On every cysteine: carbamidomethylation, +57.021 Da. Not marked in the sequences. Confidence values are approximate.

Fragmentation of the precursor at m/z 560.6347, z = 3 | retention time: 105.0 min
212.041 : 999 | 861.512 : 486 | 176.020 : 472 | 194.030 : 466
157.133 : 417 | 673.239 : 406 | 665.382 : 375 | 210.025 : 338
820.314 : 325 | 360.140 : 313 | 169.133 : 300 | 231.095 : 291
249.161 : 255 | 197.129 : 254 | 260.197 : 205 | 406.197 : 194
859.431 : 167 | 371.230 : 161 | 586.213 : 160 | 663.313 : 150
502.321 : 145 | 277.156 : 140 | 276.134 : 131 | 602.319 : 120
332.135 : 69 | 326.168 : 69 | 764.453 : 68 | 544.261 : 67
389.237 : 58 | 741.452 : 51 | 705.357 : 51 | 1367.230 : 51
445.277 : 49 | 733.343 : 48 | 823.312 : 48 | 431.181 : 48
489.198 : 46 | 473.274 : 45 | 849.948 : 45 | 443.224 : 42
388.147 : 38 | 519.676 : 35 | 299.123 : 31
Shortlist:
#1 AITEEFQPVYLELK (confidence 99%)
Formula: C79H122N16O24 | Theoretical neutral mass: 1678.8818 Da | Error: +0.3 ppm | Matched intensity: 32% | Bonds covered: 7 of 13 | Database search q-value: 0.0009 | Protein: Integrin beta (ITB1, C0HBK5) | Cleavage: one end was not made by the enzyme | Order not fixed by the main ion series: A1-E5, F6-Q7, L13-K14
Fragment matches: 157.133 -> a2; 260.197 -> y2; 360.140 -> TEE internal; 371.230 -> y3-H2O; 389.237 -> y3; 406.197 -> YLE internal; 473.274 -> PVYL internal; 502.321 -> y4; 544.261 -> b5; 602.319 -> PVYLE internal; 665.382 -> y5; 764.453 -> y6; 861.512 -> y7

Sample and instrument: Sampled organism(s): Salmo salar. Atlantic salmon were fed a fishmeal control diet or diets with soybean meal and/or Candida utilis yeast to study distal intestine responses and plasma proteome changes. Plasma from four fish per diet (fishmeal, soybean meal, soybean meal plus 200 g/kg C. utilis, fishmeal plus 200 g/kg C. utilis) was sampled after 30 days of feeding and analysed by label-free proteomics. Sample details: material: blood plasma. Enzyme used for proteolysis: trypsin. Measurements were performed with Q Exactive as the instrument.